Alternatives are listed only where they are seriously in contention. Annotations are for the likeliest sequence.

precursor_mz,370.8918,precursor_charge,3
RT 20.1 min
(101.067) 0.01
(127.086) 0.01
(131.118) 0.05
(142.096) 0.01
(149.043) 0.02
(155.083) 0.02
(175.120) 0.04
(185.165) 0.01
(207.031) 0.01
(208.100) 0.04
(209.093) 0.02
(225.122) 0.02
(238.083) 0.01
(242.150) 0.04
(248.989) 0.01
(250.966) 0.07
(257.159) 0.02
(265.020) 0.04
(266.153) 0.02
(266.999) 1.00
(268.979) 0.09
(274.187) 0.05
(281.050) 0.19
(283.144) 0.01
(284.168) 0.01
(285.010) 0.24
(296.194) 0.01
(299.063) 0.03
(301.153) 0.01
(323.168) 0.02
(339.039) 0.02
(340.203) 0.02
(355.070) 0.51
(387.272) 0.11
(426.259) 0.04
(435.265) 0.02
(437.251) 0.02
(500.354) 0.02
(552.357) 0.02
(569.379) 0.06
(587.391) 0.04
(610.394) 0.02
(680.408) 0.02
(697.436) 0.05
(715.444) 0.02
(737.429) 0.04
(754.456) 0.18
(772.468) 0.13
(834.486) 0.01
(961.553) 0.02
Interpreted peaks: [(175.12, "y1"), (225.12, "b2-NH3"), (242.15, "b2"), (257.16, "y2-NH3"), (274.19, "y2"), (387.27, "y3"), (426.26, "y8-H2O++"), (435.27, "y8++"), (500.35, "y4"), (569.38, "y5-H2O"), (587.39, "y5"), (697.44, "y6-H2O"), (715.44, "y6"), (754.46, "y7-H2O"), (772.47, "y7")]
Leading candidate: LQPGQSLLVR (confidence 99%)
PTMs: none
Formula: C49H87N15O14
Error: -1.9 ppm
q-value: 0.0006
Protein: Galectin (LGALS1, G1TPZ1)
Organism: Oryctolagus cuniculus
Observed mass: 1109.654 Da

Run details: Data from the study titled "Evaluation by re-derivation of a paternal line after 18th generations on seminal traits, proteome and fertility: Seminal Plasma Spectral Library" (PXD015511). Taxonomy: Oryctolagus cuniculus. Pooled seminal plasma was resolved by 1D SDS-PAGE into 5 slices, in-gel trypsin digested, and analysed by nano-LC (C18, 30 min gradient) on a TripleTOF 5600 in data-dependent acquisition for a spectral library. Protease: trypsin. Instrument: TripleTOF 5600.